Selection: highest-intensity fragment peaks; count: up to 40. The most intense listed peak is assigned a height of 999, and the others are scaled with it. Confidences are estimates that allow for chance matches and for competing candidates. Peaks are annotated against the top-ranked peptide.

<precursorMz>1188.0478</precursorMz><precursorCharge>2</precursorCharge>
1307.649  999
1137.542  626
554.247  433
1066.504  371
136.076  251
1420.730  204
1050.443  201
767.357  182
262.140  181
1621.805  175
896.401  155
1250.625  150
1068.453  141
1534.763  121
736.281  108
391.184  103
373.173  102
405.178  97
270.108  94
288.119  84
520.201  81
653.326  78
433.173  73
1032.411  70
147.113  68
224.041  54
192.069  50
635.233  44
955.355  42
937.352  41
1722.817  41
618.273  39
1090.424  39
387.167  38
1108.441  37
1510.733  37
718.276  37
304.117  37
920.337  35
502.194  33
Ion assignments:
| m/z | ion |
|---|---|
| 147.113 | y1 |
| 262.140 | y2 |
| 391.184 | y3 |
| 554.247 | y4 |
| 767.357 | y6 |
| 896.401 | y7 |
| 1066.504 | y9 |
| 1137.542 | y10 |
| 1250.625 | y11 |
| 1307.649 | y12 |
| 1420.730 | y13 |
| 1534.763 | y14 |
| 1621.805 | y15 |
| 288.119 | b3 |
| 955.355 | b9 |
| 1068.453 | b10 |
| 373.173 | y3-H2O |
| 270.108 | b3-H2O |
| 433.173 | b4-H2O |
| 520.201 | b5-H2O |
| 635.233 | b6-H2O |
| 736.281 | b7-H2O |
| 937.352 | b9-H2O |
| 1050.443 | b10-H2O |
| 1108.441 | b11-NH3 |
| 136.076 | Imm-Y |
Candidates:
- EGTYSDTSNIGIAGLENVYEDK - 0.99
Intensity explained: 88%
Bond coverage: 14 of 21
Species: Bacillus subtilis
Neutral mass: 2374.081 Da

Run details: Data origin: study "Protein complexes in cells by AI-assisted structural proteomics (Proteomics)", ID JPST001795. The sample was sourced from Bacillus subtilis subsp. subtilis str. 168. Sample details: strain: 168. Digestion protease: trypsin. The instrument was Q Exactive.